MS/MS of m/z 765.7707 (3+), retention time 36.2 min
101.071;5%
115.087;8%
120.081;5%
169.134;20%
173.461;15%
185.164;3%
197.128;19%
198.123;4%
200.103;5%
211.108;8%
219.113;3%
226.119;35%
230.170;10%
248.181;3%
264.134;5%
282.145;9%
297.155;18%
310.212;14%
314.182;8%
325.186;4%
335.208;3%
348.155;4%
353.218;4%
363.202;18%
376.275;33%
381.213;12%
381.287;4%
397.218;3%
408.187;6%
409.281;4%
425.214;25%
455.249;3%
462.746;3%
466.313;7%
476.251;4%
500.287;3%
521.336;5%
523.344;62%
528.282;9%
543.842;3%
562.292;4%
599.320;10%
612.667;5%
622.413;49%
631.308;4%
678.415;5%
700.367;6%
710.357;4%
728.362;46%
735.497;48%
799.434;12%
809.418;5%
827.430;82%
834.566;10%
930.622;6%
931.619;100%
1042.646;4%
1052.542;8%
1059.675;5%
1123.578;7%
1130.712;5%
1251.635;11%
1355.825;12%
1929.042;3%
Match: (+42.01)-APPSVFAEVPQAQPVLVFK(+229.16) (high, 99%)
Modifications: acetylation on the N-terminus and a TMT 6/10/11-plex tag on K19
Calculated monoisotopic mass: 2294.2877 Da
Bonds covered: 10 of 18
From protein: Aspartate aminotransferase, cytoplasmic (GOT1, P17174)
Residues: 2-20
Species: Homo sapiens
Assigned peaks:
y1: 376.275
y2: 523.344
y3: 622.413
y4: 735.497
y5: 834.566
y6: 931.619
y6^2: 466.313
y7: 1059.675
y8: 1130.712
y10: 1355.825
y10^2: 678.415
b2: 211.108
y7-NH3: 1042.646
b5-H2O: 476.251
internal VP-CO: 169.134
internal VP: 197.128
internal PQ-CO: 198.123
internal QA: 200.103
internal FA: 219.113
internal PQ: 226.119
internal PPS-H2O: 264.134
internal PPS: 282.145
internal PQA: 297.155
internal PVL: 310.212
internal VPQ: 325.186
internal FAE: 348.155
internal PPSV: 381.213
internal PVLV: 409.281
internal PQAQ: 425.214
internal PPSVF: 528.282
internal PPSVFA: 599.320
internal PSVFAE: 631.308
Imm-Q: 101.071
Imm-F: 120.081
cleaved tag: 230.170

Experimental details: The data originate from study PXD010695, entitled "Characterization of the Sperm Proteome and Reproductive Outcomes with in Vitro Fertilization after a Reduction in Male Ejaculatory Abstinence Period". The sample analysed here came from Homo sapiens. The digesting enzyme was trypsin. Note that the data were acquired on Orbitrap Fusion with HCD fragmentation.